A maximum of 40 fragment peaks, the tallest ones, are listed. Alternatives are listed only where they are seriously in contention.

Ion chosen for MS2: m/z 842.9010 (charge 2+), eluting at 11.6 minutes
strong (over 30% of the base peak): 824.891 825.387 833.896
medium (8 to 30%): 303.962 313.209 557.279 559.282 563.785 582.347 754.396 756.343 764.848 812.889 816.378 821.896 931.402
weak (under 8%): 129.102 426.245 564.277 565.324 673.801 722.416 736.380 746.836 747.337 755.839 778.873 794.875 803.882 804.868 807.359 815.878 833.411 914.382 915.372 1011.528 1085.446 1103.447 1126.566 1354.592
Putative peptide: RREDQMDGDGPRPR
Est. probability: 99%
Molecular formula: C65H109N27O24S | Calculated mass: 1683.7859 Da | Mass error: +0.9 ppm | Explained intensity: 52% | Cleavages seen: 7 of 13 | Order not shown by the fragments: E3-D4, Q5-M6, G8-D9, G10-P13
Peak identities: 582.347 [y5], 754.396 [y7], 764.848 [y13^2], 313.209 [b2], 557.279 [b4], 816.378 [b6], 931.402 [b7], 1103.447 [b9], 755.839 [b13^2], 565.324 [y5-17], 736.380 [y7-18], 1354.592 [y12-18], 756.343 [y13-17^2], 914.382 [b7-17], 1085.446 [b9-18], 746.836 [b13-18^2], 747.337 [b13-17^2], 833.896 [p-18^2]

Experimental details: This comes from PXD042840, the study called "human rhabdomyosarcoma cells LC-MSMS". The sample was sourced from Homo sapiens. The sample: strain: RD cell line; EV-A71 strain H; material: cells; medium: DMEM with 2% FBS; treatment: EV-A71 infection + vehicle (PBS); dose: MOI 0.01; time: 24 h. Proteins were digested with trypsin. MS instrument: Q Exactive HF | fragmentation: HCD.